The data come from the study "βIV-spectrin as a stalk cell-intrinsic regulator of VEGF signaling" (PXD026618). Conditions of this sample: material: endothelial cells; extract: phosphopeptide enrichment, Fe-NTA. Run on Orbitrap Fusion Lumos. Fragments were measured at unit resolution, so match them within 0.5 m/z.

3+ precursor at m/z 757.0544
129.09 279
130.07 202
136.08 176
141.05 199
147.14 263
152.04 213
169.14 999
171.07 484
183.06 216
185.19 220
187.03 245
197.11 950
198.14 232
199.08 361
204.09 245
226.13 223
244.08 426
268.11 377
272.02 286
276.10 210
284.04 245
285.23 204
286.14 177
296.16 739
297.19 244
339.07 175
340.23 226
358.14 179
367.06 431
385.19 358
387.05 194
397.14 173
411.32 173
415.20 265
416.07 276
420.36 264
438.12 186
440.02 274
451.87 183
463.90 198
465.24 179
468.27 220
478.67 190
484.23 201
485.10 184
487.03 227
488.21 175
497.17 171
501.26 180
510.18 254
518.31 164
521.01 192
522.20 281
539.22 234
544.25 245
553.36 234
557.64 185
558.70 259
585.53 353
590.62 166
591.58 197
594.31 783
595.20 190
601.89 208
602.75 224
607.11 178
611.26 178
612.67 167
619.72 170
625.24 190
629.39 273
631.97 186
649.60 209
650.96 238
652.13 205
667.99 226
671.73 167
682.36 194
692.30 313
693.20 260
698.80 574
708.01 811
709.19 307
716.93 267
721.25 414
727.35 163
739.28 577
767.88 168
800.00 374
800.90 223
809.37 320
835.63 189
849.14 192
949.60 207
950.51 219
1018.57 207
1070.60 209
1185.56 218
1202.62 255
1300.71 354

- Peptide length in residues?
  It has 21 residues.

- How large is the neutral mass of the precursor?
  (m/z − 1.00728) × 3 = 2268.141 Da.

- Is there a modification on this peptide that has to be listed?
  Yes. On the peptide: phosphorylation on S13.

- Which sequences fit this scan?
  TSPVVAPTSEPSS(ph)PLHTQLLK [fairly confident]

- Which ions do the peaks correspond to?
  147.14 y1, 501.26 y4, 739.28 y6, 949.60 y8, 1300.71 y11, 650.96 y11²⁺, 809.37 y14²⁺, 385.19 b4, 484.23 b5, 129.09 y1-H2O, 1018.57 y9-H3PO4, 171.07 b2-H2O, 268.11 b3-H2O, 716.93 b15-H3PO4²⁺

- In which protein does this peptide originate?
  SLIT-ROBO Rho GTPase-activating protein 2 (Srgap2, Q91Z67), residues 982 to 1002.

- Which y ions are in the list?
  y1, y4, y6, y8, y11 and y14.